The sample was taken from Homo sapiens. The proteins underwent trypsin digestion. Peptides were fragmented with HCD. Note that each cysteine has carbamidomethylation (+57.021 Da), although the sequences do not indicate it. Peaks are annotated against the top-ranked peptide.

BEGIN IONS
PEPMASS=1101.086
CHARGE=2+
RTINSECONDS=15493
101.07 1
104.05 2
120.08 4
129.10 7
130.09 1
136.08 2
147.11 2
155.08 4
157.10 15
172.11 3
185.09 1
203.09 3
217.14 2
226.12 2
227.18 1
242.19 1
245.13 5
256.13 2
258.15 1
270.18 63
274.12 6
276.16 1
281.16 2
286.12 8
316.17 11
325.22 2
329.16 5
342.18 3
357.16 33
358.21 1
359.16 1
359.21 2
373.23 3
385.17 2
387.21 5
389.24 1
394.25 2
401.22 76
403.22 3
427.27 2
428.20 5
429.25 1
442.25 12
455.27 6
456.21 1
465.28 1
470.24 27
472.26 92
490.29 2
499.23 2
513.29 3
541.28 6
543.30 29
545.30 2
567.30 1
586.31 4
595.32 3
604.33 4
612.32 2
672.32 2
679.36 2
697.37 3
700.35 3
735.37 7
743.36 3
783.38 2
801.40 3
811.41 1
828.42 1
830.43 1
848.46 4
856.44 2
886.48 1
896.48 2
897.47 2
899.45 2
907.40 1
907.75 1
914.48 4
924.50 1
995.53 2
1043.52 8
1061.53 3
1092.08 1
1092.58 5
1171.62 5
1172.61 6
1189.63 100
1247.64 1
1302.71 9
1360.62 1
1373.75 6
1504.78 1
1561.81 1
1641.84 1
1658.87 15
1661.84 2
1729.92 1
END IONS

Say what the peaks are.
y1 +K (147.11), y2 +E (276.16), y3 +L (389.24), y4 +T (490.29), y5 +N (604.33), y6 +M (735.37), y7 +I (848.46), y8 +F (995.53), y9 +P (1092.58), y10 +P (1189.63), y10^2 (595.32), y11 +I (1302.71), y12 +A (1373.75), y13 +M (1504.78), y14 +G (1561.81), y15 +P (1658.87), y16 +A (1729.92), b1 +[Carbamyl]-I (157.10), b2 +L (270.18), b3 +M (401.22), b4 +A (472.26), b5 +A (543.30), b7 +PG (697.37), b8 +M (828.42), b9 +A (899.45), y1-NH3 (130.09), y2-H2O (258.15), y10-H2O (1171.62), y10-NH3 (1172.61), y15-NH3 (1641.84), b7-H2O (679.36), a1 (129.10), a2 (242.19), a3 (373.23), p-H2O^2 (1092.08), int(PG) (155.08), int(MA) (203.09), int(LM-CO) (217.14), int(APG) (226.12), int(LM) (245.13), int(MAA) (274.12), int(PGM) (286.12), int(LMA) (316.17), int(PPF) (342.18), int(APGM) (357.16), int(PFI) (358.21), int(LMAA) (387.21), int(IPPF) (455.27), int(PGMAI) (470.24), int(PGMAIP) (567.30), int(PPFIM) (586.31), int(PPFIMN) (700.35), imm M (104.05), imm F (120.08)

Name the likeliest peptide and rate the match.
[Carbamyl]-ILMAAPGMAIPPFIMNTLEK (0.99)

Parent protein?
Sideroflexin-1 (SFXN1, Q9H9B4), residues 234 to 253.

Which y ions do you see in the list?
y1, y2, y3, y4, y5, y6, y7, y8, y9, y10, y11, y12, y13, y14, y15 and y16.

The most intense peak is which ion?
The peak at m/z 1189.63 is assigned to y10, which represents the last 10 residues (PPFIMNTLEK), charge 1+.